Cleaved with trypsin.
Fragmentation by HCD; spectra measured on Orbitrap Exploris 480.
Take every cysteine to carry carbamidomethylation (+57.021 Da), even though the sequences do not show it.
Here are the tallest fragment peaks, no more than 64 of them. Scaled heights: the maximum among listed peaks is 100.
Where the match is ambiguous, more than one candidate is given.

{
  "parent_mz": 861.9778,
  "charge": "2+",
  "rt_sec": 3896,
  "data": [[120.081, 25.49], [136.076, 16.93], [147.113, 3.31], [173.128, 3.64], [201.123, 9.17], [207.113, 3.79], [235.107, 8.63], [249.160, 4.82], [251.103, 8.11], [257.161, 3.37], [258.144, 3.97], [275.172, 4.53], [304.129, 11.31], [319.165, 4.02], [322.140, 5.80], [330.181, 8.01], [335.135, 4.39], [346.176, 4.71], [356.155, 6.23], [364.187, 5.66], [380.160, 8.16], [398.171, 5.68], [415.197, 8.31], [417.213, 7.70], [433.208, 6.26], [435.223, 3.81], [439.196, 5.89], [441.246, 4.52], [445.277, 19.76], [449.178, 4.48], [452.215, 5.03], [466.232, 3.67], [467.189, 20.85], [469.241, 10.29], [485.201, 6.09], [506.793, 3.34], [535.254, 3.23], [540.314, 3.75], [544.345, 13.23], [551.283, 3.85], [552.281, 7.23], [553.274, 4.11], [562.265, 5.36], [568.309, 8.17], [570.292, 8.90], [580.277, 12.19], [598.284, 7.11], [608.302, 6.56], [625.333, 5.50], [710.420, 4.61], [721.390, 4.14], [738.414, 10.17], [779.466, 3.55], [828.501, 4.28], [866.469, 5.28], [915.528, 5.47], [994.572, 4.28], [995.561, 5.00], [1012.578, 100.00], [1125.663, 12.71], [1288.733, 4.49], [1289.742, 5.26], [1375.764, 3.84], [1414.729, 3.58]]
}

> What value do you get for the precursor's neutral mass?
From (m/z − 1.00728) × 2 we get 1721.941 Da.

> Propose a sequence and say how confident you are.
ISFSYIPSGNIVGIQK - 0.99

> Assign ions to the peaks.
m/z 120.081: imm. F
m/z 136.076: imm. Y
m/z 147.113: y1
m/z 173.128: a2
m/z 201.123: b2
m/z 207.113: internal-SF-CO
m/z 235.107: internal-SF
m/z 251.103: internal-SY
m/z 257.161: y2-H2O
m/z 258.144: y2-NH3
m/z 275.172: y2
m/z 304.129: internal-SFS-H2O
m/z 322.140: internal-SFS
m/z 330.181: b3-H2O
m/z 346.176: internal-SYI-H2O
m/z 356.155: internal-PSGN
m/z 364.187: internal-SYI
m/z 380.160: internal-FSY-H2O
m/z 398.171: internal-FSY
m/z 417.213: b4-H2O
m/z 435.223: b4
m/z 445.277: y4
m/z 469.241: internal-PSGNI
m/z 485.201: internal-SFSY
m/z 506.793: y10^2+
m/z 544.345: y5
m/z 568.309: internal-PSGNIV
m/z 570.292: a5
m/z 580.277: b5-H2O
m/z 598.284: b5
m/z 828.501: y8
m/z 915.528: y9
m/z 994.572: y10-H2O
m/z 995.561: y10-NH3
m/z 1012.578: y10
m/z 1125.663: y11
m/z 1288.733: y12
m/z 1289.742: y12 iso1
m/z 1375.764: y13